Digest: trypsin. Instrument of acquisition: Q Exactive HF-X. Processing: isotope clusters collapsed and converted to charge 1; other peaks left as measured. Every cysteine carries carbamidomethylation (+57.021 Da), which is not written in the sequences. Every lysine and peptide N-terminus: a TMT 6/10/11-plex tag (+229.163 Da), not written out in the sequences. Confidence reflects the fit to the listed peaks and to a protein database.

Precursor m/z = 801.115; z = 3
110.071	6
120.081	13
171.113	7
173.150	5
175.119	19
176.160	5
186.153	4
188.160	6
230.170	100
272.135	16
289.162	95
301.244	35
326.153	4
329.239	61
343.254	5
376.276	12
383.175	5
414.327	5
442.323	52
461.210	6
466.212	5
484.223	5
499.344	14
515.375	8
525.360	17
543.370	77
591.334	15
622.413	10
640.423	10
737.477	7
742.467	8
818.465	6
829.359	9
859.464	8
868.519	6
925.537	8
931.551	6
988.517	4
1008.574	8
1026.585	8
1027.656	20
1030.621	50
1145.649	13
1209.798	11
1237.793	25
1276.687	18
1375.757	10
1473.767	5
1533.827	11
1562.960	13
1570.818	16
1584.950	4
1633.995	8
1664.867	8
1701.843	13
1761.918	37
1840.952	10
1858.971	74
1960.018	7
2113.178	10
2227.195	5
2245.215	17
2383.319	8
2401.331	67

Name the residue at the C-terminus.
Arginine, written R.

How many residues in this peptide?
Residues: 18.

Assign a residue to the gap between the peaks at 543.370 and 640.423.
The residue matching the gap of 97.053 is proline (P), residue mass 97.053.

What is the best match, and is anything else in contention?
VLTPPMGTVMDVLKGDNR (99%)

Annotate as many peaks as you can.
175.12: y(1); 230.17: intact tag; 272.14: y(2)-17; 289.16: y(2); 301.24: a(1); 326.15: internal PPM; 329.24: b(1); 383.18: internal PPMG; 414.33: a(2); 442.32: b(2); 461.21: y(4); 484.22: internal PPMGT; 515.38: a(3); 525.36: b(3)-18; 543.37: b(3); 622.41: b(4)-18; 640.42: b(4); 737.48: b(5); 818.47: y(5); 868.52: b(6); 925.54: b(7); 931.55: y(6); 1008.57: b(8)-18; 1026.59: b(8); 1030.62: y(7); 1145.65: y(8); 1276.69: y(9); 1375.76: y(10); 1533.83: y(12); 1664.87: y(13); 1761.92: y(14); 1840.95: y(15)-18; 1858.97: y(15); 1960.02: y(16); 2113.18: b(16); 2401.33: p

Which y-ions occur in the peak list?
y1, y2, y4, y5, y6, y7, y8, y9, y10, y12, y13, y14, y15 and y16.

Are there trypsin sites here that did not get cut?
The enzyme failed to cut after K14, giving a count of 1.